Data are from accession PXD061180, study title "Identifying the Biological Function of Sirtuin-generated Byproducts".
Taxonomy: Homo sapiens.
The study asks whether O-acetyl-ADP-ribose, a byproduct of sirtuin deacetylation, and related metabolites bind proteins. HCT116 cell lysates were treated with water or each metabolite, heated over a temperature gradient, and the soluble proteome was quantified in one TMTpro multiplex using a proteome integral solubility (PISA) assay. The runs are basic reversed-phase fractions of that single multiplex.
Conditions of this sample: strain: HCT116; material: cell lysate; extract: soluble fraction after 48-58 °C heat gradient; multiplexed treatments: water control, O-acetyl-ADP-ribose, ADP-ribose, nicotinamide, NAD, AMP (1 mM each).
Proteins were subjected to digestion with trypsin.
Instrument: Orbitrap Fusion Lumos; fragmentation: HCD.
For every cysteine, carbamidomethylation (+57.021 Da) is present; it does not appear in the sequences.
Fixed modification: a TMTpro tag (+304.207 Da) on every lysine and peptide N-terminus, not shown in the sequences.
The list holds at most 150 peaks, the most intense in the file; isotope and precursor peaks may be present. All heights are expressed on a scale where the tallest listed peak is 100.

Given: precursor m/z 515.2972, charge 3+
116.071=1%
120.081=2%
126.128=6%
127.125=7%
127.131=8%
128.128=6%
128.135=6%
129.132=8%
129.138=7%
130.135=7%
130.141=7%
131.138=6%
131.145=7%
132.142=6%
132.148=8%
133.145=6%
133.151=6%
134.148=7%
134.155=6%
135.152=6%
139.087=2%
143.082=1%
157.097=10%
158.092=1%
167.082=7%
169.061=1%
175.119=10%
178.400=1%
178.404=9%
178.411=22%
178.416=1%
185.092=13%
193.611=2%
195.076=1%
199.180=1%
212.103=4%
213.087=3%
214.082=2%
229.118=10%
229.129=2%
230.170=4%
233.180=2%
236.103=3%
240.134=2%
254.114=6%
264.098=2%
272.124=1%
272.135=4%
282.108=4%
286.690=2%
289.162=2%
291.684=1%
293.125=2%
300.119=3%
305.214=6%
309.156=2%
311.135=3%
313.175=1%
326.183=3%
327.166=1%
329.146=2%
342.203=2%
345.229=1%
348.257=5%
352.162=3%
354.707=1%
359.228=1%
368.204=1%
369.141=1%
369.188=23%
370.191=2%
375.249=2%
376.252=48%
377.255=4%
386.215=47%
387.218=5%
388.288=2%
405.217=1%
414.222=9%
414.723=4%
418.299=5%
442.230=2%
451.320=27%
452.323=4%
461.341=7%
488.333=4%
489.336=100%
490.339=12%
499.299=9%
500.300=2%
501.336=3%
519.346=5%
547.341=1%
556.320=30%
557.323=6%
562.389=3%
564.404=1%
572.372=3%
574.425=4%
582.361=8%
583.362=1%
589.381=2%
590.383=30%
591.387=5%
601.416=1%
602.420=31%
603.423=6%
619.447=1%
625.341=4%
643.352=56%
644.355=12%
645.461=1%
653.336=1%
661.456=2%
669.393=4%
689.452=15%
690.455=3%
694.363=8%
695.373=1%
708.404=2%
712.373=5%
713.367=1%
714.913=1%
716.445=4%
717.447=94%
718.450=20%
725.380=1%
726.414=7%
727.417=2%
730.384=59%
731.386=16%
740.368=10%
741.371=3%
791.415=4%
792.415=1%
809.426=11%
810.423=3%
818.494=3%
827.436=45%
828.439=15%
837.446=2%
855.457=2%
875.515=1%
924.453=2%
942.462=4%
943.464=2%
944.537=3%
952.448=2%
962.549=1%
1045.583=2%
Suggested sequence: ALIDPSSGLPNR (high)
Modified residues: only the fixed ones
Molecular formula: C61[13C]7H115N17[15N]2O21
Theoretical neutral mass: 1542.8690 Da
Precursor mass error: +0.5 ppm
Backbone bonds with an ion: 11 of 11
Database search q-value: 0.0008
Protein: Proteasome inhibitor PI31 subunit (PSMF1, Q92530)
Location: 220-231
Taxon: Homo sapiens
Annotation: 126.128 [reporter ion], 127.125 [reporter ion], 127.131 [reporter ion], 128.128 [reporter ion], 128.135 [reporter ion], 129.132 [reporter ion], 129.138 [reporter ion], 130.135 [reporter ion], 130.141 [reporter ion], 131.138 [reporter ion], 131.145 [reporter ion], 132.142 [reporter ion], 132.148 [reporter ion], 133.145 [reporter ion], 133.151 [reporter ion], 134.148 [reporter ion], 134.155 [reporter ion], 135.152 [reporter ion], 157.097 [internal PS-CO], 158.092 [y(1)-NH3], 167.082 [internal PS-H2O], 175.119 [y(1)], 185.092 [internal PS], 193.611 [y(3)^2], 212.103 [internal PN], 213.087 [internal DP], 229.118 [internal ID], 254.114 [internal PSS-H2O], 272.124 [internal PSS], 272.135 [y(2)-NH3], 282.108 [internal DPS-H2O], 289.162 [y(2)], 300.119 [internal DPS], 305.214 [tag ion], 313.175 [y(6)-H2O^2], 329.146 [internal PSSG], 342.203 [internal LID], 348.257 [a(1)], 368.204 [y(3)-H2O], 369.188 [y(3)-NH3], 370.191 [y(3)-NH3 M+1], 376.252 [b(1)], 377.255 [b(1) M+1], 386.215 [y(3)], 387.218 [y(3) M+1], 405.217 [y(8)-H2O^2], 414.222 [y(8)^2], 414.723 [y(8)^2 M+1], 442.230 [internal PSSGL], 461.341 [a(2)], 489.336 [b(2)], 490.339 [b(2) M+1], 499.299 [y(4)], 500.300 [y(4) M+1], 556.320 [y(5)], 557.323 [y(5) M+1], 574.425 [a(3)], 602.420 [b(3)], 603.423 [b(3) M+1], 625.341 [y(6)-H2O], 643.352 [y(6)], 644.355 [y(6) M+1], 689.452 [a(4)], 690.455 [a(4) M+1], 712.373 [y(7)-H2O], 717.447 [b(4)], 718.450 [b(4) M+1], 730.384 [y(7)], 731.386 [y(7) M+1], 809.426 [y(8)-H2O], 810.423 [y(8)-H2O M+1], 827.436 [y(8)], 828.439 [y(8) M+1], 924.453 [y(9)-H2O], 942.462 [y(9)], 943.464 [y(9) M+1], 1045.583 [b(8)]